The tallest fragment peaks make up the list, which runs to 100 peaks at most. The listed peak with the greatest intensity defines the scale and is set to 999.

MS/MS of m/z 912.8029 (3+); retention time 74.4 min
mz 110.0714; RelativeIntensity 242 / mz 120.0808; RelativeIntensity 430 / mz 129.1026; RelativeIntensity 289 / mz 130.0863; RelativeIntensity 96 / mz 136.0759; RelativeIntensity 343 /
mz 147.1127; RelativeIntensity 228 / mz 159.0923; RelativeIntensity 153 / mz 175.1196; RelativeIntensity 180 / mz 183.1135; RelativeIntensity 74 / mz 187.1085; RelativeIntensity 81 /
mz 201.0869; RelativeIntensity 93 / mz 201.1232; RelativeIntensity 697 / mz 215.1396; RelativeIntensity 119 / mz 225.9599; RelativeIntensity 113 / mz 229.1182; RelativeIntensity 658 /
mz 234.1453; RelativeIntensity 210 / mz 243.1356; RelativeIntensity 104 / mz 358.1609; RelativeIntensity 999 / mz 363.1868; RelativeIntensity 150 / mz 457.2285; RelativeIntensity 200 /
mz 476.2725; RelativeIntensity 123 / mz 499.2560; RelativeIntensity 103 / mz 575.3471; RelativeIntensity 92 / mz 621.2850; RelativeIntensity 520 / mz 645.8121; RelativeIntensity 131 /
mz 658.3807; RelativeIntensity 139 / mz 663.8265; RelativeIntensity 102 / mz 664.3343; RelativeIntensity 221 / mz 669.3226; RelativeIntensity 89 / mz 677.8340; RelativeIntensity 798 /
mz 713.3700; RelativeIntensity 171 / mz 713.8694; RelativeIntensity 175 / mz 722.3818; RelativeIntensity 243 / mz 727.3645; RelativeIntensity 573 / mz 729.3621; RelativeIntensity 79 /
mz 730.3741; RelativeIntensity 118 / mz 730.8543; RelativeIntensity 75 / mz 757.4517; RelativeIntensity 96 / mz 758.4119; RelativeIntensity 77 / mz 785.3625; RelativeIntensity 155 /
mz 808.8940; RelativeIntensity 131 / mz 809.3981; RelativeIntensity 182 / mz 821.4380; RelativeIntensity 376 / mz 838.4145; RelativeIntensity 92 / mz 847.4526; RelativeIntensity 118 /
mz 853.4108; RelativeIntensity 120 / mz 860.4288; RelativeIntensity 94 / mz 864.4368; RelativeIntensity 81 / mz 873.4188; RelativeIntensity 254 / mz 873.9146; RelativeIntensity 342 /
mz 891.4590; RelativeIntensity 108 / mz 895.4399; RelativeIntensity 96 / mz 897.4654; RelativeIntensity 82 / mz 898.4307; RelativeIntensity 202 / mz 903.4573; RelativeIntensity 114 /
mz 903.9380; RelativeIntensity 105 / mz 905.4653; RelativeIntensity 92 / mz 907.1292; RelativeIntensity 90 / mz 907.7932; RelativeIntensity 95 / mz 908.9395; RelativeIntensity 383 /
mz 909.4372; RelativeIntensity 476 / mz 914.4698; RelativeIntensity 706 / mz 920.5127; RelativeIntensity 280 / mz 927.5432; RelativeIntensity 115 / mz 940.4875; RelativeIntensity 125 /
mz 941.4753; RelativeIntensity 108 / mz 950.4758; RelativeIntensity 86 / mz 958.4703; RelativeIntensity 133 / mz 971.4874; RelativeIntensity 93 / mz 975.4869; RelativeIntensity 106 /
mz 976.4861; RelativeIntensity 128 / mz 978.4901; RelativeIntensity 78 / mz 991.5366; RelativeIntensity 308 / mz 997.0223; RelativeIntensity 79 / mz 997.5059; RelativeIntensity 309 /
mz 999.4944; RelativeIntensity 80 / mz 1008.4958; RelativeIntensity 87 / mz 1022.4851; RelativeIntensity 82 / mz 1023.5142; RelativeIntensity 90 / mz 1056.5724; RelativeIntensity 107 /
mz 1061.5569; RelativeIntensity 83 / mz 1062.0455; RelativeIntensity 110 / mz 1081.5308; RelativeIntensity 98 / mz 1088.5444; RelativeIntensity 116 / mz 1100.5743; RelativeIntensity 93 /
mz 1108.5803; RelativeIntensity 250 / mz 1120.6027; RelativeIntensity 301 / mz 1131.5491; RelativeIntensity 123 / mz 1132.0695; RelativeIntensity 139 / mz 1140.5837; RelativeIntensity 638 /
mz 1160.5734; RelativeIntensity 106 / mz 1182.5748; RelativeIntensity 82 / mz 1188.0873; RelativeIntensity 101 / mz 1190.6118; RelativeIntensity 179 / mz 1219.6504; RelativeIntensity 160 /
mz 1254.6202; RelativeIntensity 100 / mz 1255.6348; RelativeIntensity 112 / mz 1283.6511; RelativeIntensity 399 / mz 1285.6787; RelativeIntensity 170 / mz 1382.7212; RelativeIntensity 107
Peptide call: DLEVPHFHHELVYEAVVM[+15.9949]VLESK
Reliability: 0.90
PTMs: oxidation on M18; Theoretical neutral mass: 2735.3629 Da; Bond coverage: 19 of 22; Neutral mass: 2735.387 Da
Annotated peaks: 110.0714 is imm(H); 120.0808 is imm(F); 129.1026 is y1-H2O+; 130.0863 is y1-NH3+; 136.0759 is imm(Y); 147.1127 is y1+; 201.0869 is int EA; 201.1232 is a2+; 215.1396 is int LE-CO; 229.1182 is b2+; 234.1453 is y2+; 243.1356 is int LE; 358.1609 is b3+; 363.1868 is y3+; 457.2285 is b4+; 476.2725 is y4+; 575.3471 is y5+; 621.2850 is b10++; 658.3807 is y6-CH4SO+; 677.8340 is b11++; 722.3818 is y6+; 727.3645 is b12++; 808.8940 is b13++; 809.3981 is b13++ isotope; 821.4380 is y7+; 838.4145 is b7+; 873.4188 is b14++; 873.9146 is b14++ isotope; 891.4590 is precursor-CH4SO+++; 907.1292 is precursor-NH3+++; 908.9395 is b15++; 909.4372 is b15++ isotope; 920.5127 is y8+; 941.4753 is y16-NH3++; 958.4703 is b16++; 975.4869 is b8+; 976.4861 is b8+ isotope; 991.5366 is y9+; 1023.5142 is y17++; 1081.5308 is b18++; 1108.5803 is y19-CH4SO++; 1120.6027 is y10+; 1132.0695 is y19-NH3++; 1140.5837 is y19++; 1219.6504 is y11-CH4SO+; 1254.6202 is y21++; 1283.6511 is y11+; 1382.7212 is y12+

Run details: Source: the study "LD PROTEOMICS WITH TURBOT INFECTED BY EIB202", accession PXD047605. The sample derives from Scophthalmus maximus. Sample details: material: liver lipid droplets; time: 48 hours post-injection; treatment: PBS injection (control). Digestion protease: trypsin. The instrument was Q Exactive HF, and the fragmentation method was HCD.